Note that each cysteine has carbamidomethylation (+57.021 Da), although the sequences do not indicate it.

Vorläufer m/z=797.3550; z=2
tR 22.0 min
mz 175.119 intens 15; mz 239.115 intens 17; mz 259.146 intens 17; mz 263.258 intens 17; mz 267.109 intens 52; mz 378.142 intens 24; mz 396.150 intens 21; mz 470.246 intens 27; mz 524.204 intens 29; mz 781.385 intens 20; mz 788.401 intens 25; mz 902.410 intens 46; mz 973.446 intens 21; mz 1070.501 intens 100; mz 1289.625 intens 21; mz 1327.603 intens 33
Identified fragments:
ion	m/z
y1 +R	175.12
y4 +THG	470.25
y8	902.41
y9 +A	973.45
y10 +P	1070.50
y12 +EQ	1327.60
b2 +HE	267.11
b3 +E	396.15
b4 +Q	524.20
b3-H2O	378.14
a2	239.12
Proposed peptide: HEEQPAPGYDTHGR
Match probability: 99%
Modifications: none
Precursor error: -0.8 ppm
Protein match: Tight junction protein 1 (TJP1, Q07157)
Position in protein: 1157-1170
Protein's organism: Homo sapiens
Order not shown by the fragments: H1-E2, P7-D10, T11-G13

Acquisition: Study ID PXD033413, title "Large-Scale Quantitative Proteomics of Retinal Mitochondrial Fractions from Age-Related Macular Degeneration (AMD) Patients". This one is from Homo sapiens. Conditions of this sample: material: retinal pigment epithelium, organelle-enriched fraction; clinical group: early AMD (Minnesota Grading System stage 2). Protease used: trypsin. Instrument = Orbitrap Fusion Lumos.